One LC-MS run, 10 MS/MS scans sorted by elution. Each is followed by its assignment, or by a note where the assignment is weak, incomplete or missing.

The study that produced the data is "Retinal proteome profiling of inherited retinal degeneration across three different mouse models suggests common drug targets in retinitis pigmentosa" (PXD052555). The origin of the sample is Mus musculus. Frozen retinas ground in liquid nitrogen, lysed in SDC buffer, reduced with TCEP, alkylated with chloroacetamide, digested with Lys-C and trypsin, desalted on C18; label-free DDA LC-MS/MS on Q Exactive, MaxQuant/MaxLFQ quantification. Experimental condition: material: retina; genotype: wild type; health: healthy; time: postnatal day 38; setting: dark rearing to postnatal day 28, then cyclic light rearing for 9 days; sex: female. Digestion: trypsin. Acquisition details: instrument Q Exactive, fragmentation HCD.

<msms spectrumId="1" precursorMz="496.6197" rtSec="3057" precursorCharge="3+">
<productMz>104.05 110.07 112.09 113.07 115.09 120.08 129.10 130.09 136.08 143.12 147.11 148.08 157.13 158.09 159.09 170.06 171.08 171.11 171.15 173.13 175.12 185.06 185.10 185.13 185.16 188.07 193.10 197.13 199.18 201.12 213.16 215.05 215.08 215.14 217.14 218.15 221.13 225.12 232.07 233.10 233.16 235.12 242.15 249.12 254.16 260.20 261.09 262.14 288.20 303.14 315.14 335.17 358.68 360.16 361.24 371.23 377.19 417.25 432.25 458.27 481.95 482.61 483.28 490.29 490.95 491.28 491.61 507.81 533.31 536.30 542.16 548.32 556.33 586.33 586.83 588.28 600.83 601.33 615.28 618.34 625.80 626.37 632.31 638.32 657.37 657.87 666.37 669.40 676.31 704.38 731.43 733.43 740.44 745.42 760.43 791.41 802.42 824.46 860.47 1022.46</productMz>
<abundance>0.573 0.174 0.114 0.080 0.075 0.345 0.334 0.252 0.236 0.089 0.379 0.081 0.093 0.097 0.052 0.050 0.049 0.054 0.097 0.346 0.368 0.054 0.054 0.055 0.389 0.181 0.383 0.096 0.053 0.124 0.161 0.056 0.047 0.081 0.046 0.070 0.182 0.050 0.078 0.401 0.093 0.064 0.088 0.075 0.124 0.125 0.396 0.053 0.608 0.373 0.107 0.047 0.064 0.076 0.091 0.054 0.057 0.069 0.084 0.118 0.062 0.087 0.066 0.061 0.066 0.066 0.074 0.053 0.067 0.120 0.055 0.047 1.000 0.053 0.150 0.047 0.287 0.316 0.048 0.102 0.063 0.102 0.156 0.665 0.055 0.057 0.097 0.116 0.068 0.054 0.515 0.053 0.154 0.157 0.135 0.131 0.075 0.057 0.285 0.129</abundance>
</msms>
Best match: [Carbamidomethyl]-YRPGTVALREIR (confidence 0.70)
Measured neutral mass: 1486.837 Da
Ion assignments:
556.33 → y10++
288.20 → y2+
193.10 → a1+
175.12 → y1+
601.33 → b10++ M+1
600.83 → b10++
136.08 → imm Y
632.31 → b5+
740.44 → y6-NH3+
536.30 → b9++
669.40 → y5-NH3+
112.09 → imm R-NH3
158.09 → y1-NH3+
360.16 → b2-NH3+
802.42 → b7+
491.61 → precursor-NH3+++ M+2
417.25 → y3+
491.28 → precursor-NH3+++ M+1
490.95 → precursor-NH3+++
377.19 → b2+
657.87 → b11++ M+1
657.37 → b11++
371.23 → y10+++
507.81 → y9++
615.28 → b5-NH3+

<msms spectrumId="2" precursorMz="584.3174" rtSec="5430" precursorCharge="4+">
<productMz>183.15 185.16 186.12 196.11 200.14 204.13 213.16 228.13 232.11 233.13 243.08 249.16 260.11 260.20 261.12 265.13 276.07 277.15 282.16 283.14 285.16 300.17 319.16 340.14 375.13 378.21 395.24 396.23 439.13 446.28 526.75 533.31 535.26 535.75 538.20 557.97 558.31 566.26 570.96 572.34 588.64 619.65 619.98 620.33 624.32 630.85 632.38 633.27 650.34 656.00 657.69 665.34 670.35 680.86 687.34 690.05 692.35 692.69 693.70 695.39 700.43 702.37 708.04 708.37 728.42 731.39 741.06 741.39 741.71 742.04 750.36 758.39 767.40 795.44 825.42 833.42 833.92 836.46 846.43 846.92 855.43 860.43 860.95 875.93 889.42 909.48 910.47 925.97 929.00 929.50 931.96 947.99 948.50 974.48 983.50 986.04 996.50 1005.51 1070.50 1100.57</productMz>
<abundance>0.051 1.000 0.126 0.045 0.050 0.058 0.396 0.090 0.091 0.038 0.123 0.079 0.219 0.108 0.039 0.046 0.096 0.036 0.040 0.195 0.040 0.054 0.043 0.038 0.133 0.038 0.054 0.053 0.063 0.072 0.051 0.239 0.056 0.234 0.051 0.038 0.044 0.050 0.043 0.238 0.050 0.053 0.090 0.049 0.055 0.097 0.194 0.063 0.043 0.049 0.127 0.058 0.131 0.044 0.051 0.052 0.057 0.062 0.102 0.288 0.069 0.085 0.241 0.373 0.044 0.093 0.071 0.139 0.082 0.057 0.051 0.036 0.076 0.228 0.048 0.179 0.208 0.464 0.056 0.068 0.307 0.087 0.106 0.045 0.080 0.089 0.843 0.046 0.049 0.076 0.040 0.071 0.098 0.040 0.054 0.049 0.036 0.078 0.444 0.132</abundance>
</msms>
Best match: unknown
Measured neutral mass: 2333.240 Da

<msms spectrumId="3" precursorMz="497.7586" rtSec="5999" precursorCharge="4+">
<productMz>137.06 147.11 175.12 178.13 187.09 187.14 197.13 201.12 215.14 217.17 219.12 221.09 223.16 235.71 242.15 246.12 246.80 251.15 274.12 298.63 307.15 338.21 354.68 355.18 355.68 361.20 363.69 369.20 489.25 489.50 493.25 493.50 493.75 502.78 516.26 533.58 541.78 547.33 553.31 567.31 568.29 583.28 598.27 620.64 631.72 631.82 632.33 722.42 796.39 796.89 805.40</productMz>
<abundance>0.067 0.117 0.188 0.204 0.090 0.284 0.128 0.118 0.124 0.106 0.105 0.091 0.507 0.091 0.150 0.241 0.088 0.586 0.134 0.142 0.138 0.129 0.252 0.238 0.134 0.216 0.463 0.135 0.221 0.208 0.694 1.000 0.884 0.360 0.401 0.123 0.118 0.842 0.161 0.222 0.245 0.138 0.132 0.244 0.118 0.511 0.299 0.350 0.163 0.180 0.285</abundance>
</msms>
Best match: HLQLAIRGDEELDSLIK with a calcium ion in place of two protons (+37.947 Da) (unlocalised) (confidence 0.90)
Measured neutral mass: 1987.005 Da
Ion assignments:
493.50 → precursor-NH3++++
493.75 → precursor-NH3++++ M+1
493.25 → precursor-H2O++++
251.15 → b2+
223.16 → a2+
363.69 → y6++
502.78 → b9++
187.14 → y3++
354.68 → y6-H2O++
355.18 → y6-NH3++
567.31 → b10++
361.20 → b3-H2O+
796.89 → y14-NH3++
796.39 → y14-H2O++
242.15 → int(LQ)
298.63 → y5-NH3++
307.15 → y5++
201.12 → int(SL)
147.11 → y1+

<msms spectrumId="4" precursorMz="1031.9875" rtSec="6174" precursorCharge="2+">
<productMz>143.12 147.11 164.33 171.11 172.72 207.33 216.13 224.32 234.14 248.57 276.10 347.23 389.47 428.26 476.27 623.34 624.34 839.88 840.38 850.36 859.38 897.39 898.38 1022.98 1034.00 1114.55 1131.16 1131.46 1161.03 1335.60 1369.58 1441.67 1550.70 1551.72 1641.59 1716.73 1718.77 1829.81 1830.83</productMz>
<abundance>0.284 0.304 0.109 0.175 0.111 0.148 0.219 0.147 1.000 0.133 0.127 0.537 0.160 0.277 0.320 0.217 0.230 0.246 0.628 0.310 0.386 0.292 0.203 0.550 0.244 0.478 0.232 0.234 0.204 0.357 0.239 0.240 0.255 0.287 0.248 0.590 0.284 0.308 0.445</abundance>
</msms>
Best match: unidentified
Measured neutral mass: 2061.960 Da

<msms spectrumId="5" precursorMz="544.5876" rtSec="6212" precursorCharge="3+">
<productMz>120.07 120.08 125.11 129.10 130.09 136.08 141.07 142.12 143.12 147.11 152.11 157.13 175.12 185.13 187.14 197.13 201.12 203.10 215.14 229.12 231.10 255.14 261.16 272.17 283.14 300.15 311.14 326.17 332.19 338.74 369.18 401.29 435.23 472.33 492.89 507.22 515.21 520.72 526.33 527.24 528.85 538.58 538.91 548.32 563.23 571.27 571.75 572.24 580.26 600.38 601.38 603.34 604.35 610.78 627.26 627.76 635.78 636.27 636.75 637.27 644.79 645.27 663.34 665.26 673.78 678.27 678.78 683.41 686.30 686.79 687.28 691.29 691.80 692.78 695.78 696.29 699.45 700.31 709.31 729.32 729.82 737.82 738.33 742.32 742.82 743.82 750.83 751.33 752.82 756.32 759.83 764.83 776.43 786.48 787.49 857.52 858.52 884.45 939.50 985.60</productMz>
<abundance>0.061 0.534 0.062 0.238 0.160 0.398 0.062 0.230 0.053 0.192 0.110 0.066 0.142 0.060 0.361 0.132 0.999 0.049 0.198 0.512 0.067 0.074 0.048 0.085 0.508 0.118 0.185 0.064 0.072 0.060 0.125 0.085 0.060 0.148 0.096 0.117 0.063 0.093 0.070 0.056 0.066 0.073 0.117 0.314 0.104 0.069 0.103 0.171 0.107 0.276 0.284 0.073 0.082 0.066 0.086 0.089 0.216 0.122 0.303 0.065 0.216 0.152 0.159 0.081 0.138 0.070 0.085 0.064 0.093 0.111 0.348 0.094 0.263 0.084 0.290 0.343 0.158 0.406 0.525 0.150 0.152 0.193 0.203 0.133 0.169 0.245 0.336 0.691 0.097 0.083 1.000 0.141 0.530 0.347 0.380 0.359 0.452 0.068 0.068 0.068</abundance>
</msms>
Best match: LTEEEFIEGTLANK and a calcium ion in place of two protons (+37.947 Da), position not fixed by the fragments (confidence 0.90)
Measured neutral mass: 1630.741 Da
Ion assignments:
759.83 → y13++
751.33 → y13-NH3++
120.08 → imm F
709.31 → y12++
700.31 → y12-H2O++
187.14 → a2+
750.83 → y13-H2O++
129.10 → y1-H2O+
644.79 → y11++
635.78 → y11-H2O++
215.14 → b2+
147.11 → y1+
130.09 → y1-NH3+
197.13 → b2-H2O+
636.27 → y11-NH3++
300.15 → int(IEG)
538.91 → precursor-NH3+++
580.26 → y10++
571.75 → y10-NH3++
603.34 → y6+
538.58 → precursor-H2O+++
332.19 → y3+
571.27 → y10-H2O++
326.17 → b3-H2O+
261.16 → y2+

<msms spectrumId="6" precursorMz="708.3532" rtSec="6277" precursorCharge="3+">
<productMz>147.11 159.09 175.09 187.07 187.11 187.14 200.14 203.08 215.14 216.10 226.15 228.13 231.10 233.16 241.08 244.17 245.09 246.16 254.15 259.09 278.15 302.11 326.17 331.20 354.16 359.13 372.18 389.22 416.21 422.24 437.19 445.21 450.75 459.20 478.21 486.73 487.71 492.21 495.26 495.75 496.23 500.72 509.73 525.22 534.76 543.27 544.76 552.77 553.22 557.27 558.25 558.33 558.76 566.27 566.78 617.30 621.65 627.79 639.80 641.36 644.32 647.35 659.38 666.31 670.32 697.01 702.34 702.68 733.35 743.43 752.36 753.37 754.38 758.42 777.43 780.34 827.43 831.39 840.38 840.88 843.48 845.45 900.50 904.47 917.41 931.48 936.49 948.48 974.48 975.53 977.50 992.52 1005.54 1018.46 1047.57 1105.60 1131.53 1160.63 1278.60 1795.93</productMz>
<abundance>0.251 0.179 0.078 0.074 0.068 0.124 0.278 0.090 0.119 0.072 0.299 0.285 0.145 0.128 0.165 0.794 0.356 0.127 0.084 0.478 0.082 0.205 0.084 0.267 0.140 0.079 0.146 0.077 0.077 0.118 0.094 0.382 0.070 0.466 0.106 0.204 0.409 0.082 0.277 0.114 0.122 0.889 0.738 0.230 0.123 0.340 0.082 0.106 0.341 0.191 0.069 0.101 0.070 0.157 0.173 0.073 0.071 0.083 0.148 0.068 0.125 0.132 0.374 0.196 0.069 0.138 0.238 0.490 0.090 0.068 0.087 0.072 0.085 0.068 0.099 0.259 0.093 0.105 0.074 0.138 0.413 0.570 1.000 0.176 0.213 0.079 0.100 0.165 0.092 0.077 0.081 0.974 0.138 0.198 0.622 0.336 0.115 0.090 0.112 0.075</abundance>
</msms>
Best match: FN[Ammonia-loss]GGGHINHTIFWTNLSPK (confidence 0.70)
Measured neutral mass: 2122.038 Da
Ion assignments:
992.52 → y8+
500.72 → b10-H2O++
244.17 → y2+
509.73 → b10++
845.45 → y7+
459.20 → b9++
659.38 → y6+
245.09 → b2+
553.22 → b6+
1105.60 → y9+
226.15 → y2-H2O+
228.13 → int(IN)
200.14 → int(IN-CO)
331.20 → y3+
780.34 → b8+
147.11 → y1+
525.22 → a6+
917.41 → b9+
302.11 → b3+
1018.46 → b10+
557.27 → b11-H2O++
159.09 → imm W
566.27 → b11++
639.80 → b12++
840.88 → b15++ M+1
187.14 → int(TI-CO)
215.14 → int(TI)
1131.53 → b11+
1278.60 → b12+
831.39 → b15-H2O++
558.33 → y5+
827.43 → y7-H2O+
359.13 → b4+
931.48 → y17-NH3++
416.21 → int(TNLS)
840.38 → b15++
216.10 → int(TN)
641.36 → y6-H2O+

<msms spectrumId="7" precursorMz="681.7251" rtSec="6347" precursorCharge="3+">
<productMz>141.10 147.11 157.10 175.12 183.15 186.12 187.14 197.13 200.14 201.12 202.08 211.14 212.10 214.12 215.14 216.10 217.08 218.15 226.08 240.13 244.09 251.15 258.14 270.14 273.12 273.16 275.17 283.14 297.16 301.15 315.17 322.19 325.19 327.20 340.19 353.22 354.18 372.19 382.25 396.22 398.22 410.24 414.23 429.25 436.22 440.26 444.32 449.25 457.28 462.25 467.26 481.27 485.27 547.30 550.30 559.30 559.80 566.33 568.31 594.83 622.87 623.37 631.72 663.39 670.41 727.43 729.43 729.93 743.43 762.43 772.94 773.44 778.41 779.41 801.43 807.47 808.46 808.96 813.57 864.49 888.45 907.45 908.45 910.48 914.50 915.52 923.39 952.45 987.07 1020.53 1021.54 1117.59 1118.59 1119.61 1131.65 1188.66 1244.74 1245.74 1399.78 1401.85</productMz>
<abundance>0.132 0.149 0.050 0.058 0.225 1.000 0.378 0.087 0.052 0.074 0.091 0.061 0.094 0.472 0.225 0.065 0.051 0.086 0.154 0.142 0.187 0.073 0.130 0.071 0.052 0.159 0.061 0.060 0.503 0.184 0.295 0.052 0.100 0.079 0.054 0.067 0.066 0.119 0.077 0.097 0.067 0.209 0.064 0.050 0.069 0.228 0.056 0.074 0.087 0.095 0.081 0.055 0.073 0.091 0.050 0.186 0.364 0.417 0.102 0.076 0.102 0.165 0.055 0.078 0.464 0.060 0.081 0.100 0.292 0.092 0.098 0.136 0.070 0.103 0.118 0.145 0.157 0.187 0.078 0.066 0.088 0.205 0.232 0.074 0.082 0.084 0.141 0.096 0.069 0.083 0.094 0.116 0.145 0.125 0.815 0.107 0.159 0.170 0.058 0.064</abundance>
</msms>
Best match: no reliable match
Measured neutral mass: 2042.153 Da

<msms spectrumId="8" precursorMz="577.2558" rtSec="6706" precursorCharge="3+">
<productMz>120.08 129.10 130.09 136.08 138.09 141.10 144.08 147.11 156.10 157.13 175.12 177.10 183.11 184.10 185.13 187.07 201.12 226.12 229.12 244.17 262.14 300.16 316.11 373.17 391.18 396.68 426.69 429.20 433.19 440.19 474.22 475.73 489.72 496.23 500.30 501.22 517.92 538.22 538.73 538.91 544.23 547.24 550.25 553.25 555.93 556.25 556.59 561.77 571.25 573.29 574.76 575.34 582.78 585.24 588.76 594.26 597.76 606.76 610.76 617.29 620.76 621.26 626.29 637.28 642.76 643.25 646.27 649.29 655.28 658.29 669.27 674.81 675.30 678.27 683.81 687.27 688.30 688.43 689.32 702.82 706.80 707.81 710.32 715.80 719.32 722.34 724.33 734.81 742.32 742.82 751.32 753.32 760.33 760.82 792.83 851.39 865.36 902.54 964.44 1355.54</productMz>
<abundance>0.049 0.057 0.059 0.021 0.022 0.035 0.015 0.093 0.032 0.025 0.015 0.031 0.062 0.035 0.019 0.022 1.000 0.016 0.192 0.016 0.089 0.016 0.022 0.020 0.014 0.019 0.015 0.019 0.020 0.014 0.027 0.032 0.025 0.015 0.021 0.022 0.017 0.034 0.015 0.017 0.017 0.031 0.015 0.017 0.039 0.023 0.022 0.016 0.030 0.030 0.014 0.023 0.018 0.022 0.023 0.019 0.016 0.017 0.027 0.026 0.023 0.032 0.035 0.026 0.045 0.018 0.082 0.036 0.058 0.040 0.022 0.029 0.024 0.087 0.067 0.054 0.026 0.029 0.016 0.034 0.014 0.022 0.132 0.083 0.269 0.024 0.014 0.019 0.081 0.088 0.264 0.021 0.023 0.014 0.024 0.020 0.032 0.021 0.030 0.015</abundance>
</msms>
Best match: DLADELALVDVM[Oxidation]EDK with a calcium ion in place of two protons (+37.947 Da) (unlocalised) (confidence 0.90)
Measured neutral mass: 1728.746 Da
Ion assignments:
201.12 → a2+
719.32 → y13-CH4SO++
751.32 → y13++
229.12 → b2+
147.11 → y1+
262.14 → y2+
742.82 → y13-NH3++
715.80 → y12++
742.32 → y13-H2O++
683.81 → y12-CH4SO++
130.09 → y1-NH3+
129.10 → y1-H2O+
658.29 → y11++
649.29 → y11-H2O++
626.29 → y11-CH4SO++
538.22 → y4+
571.25 → precursor-H2O+++
573.29 → y5-CH4SO+
474.22 → y8-NH3++
637.28 → y5+
157.13 → int(LA-CO)
187.07 → int(AD)
501.22 → y13+++
373.17 → y3-H2O+
851.39 → y7+
185.13 → int(LA)
538.91 → y14+++
300.16 → b3+
391.18 → y3+
706.80 → y12-H2O++

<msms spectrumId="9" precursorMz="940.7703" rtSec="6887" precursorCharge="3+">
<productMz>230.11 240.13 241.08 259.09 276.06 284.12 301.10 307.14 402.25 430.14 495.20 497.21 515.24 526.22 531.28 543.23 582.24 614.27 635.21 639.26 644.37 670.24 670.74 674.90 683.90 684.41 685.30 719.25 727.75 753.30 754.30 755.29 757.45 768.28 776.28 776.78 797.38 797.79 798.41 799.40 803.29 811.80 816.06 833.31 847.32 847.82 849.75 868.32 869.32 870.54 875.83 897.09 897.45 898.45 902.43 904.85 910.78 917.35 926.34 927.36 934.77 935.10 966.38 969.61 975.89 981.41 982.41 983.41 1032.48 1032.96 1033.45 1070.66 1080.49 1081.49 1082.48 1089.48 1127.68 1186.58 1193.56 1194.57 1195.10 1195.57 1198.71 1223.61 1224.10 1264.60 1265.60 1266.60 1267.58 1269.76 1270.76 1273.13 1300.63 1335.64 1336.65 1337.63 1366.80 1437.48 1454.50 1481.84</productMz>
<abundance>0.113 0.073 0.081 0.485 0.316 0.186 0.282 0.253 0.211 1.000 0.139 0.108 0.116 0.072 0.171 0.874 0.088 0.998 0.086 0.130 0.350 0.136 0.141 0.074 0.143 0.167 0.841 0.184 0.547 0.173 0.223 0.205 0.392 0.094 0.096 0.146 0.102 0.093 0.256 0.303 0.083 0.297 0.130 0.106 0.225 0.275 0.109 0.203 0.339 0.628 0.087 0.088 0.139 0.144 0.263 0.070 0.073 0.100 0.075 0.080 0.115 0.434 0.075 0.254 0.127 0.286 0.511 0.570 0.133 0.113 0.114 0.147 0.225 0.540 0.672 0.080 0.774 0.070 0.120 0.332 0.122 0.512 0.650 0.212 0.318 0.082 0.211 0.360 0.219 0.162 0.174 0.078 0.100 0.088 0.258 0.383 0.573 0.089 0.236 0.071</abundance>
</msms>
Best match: DC[Carbamidomethyl]VGPEVENAC[Carbamidomethyl]ANPAAGTVILLENLR, carrying a calcium ion in place of two protons (+37.947 Da) at an undetermined site (confidence 0.90)
Measured neutral mass: 2819.289 Da
Ion assignments:
1127.68 → y10+
1198.71 → y11+
870.54 → y7+
1366.80 → y13+
935.10 → precursor-NH3+++
757.45 → y6+
644.37 → y5+
276.06 → b2+
902.43 → y25+++
969.61 → y8+
1454.50 → b13+
402.25 → y3+
284.12 → int(GPE)
1270.76 → y12+ M+1
531.28 → y4+
684.41 → y13++ M+1
1269.76 → y12+
1070.66 → y9+
683.90 → y13++
816.06 → y23+++
934.77 → precursor-H2O+++
230.11 → int(AGT)
1437.48 → b13-NH3+
1264.60 → y24-NH3++
1273.13 → y24++
674.90 → y13-H2O++
240.13 → int(PAA)
1186.58 → y22-NH3++

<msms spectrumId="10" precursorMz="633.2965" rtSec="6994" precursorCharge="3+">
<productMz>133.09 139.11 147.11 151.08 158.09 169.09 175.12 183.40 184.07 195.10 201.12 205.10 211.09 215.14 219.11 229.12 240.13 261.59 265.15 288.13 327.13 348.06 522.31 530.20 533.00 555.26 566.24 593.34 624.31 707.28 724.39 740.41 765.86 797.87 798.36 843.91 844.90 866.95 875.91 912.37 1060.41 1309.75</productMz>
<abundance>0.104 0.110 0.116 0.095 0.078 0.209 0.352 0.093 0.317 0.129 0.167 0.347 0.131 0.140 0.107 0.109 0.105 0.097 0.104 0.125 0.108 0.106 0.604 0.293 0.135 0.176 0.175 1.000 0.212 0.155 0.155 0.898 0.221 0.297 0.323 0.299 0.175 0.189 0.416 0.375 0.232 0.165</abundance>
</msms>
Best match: FGVEQDVDM[Oxidation]VFASFIR and a sodium ion in place of a proton (+21.982 Da), position not fixed by the fragments (confidence 0.90)
Measured neutral mass: 1896.868 Da
Ion assignments:
593.34 → y5+
740.41 → y6+
522.31 → y4+
875.91 → y15++
912.37 → b8+
175.12 → y1+
205.10 → b2+
843.91 → y15-CH4SO++
797.87 → y13++
765.86 → y13-CH4SO++
219.11 → int(FA)
158.09 → y1-NH3+